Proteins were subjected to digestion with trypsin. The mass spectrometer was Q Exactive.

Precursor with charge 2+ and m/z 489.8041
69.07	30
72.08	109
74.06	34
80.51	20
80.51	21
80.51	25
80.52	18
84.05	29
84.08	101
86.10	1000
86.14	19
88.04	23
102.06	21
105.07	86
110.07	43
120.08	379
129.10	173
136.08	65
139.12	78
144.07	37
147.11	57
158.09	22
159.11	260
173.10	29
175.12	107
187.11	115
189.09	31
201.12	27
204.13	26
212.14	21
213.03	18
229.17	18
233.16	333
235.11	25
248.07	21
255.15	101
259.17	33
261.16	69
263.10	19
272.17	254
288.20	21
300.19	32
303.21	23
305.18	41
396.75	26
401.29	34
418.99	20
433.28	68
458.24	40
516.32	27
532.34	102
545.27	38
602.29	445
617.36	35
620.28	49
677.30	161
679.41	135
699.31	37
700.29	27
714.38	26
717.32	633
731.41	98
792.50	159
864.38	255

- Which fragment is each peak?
  * 72.08 = imm(V)
* 74.06 = imm(T)
* 84.08 = imm(K-NH3)
* 86.10 = imm(L/I)
* 120.08 = imm(F)
* 129.10 = y(1)-H2O
* 147.11 = y(1)
* 159.11 = a(2)
* 187.11 = b(2)
* 300.19 = b(3)
* 396.75 = y(7)^2
* 433.28 = y(4)
* 532.34 = y(5)
* 679.41 = y(6)
* 792.50 = y(7)

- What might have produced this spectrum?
  SVLFVGTKK [confident]

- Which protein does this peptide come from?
  Small ribosomal subunit protein uS2 (rpsB, A0A0B7GX46, Treponema phagedenis), residues 66 to 74; the same sequence is also encoded elsewhere (other genes: 3).

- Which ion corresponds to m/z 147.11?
  At m/z 147.11 the ion is y(1), which denotes the last residue (K), charge 1+.

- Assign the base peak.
  The identity of the m/z 86.10 peak is imm(L/I): the immonium ion of leucine or isoleucine.

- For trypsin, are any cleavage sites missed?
  n = 1; after K8.